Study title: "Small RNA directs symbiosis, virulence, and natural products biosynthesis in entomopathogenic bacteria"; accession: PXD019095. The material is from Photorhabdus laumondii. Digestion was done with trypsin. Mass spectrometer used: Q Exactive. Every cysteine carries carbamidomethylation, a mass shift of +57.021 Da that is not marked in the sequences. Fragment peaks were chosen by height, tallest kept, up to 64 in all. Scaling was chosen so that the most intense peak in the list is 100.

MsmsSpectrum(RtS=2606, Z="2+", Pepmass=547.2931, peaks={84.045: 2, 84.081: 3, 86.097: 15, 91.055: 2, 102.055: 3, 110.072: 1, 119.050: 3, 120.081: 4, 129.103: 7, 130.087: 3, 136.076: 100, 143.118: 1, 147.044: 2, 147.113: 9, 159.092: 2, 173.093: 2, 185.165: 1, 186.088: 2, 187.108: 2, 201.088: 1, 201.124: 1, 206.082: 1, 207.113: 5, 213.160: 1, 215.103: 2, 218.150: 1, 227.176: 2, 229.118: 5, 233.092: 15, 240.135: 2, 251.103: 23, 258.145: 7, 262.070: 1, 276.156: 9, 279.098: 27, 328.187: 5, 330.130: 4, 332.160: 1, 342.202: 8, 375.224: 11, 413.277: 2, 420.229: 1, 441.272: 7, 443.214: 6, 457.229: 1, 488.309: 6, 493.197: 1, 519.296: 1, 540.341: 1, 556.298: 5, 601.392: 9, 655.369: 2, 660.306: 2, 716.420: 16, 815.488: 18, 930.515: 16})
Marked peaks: {"y1 +K": 147.11, "y2 +E": 276.16, "y3 +V": 375.22, "y4 +L": 488.31, "y5 +L": 601.39, "y6 +D": 716.42, "y7 +V": 815.49, "y8 +D": 930.52, "b2 +YD": 279.10, "b4 +VD": 493.20, "y1-H2O": 129.10, "y1-NH3": 130.09, "y2-H2O": 258.15, "a2": 251.10, "internal LV-CO": 185.17, "internal DV-CO": 187.11, "internal DL-CO": 201.12, "internal LV": 213.16, "internal DV": 215.10, "internal LL": 227.18, "internal DL": 229.12, "internal VDL": 328.19, "internal DVD": 330.13, "internal DLL": 342.20, "internal VDLL": 441.27, "internal DVDL": 443.21, "immonium E-H2O": 84.05, "immonium K-NH3": 84.08, "immonium L/I": 86.10, "immonium E": 102.06, "immonium Y": 136.08}
Proposed peptides:
* YDVDLLVEK, high, 99%
Formula: C50H80N10O17
Error: +1.2 ppm
Bond coverage: 8 of 8
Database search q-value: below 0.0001
From protein: D-alanine--D-alanine ligase (ddl, Q7N149)
Location: 173-181
Protein's organism: Photorhabdus laumondii
Neutral mass: 1092.572 Da
Residues the ladder does not order: none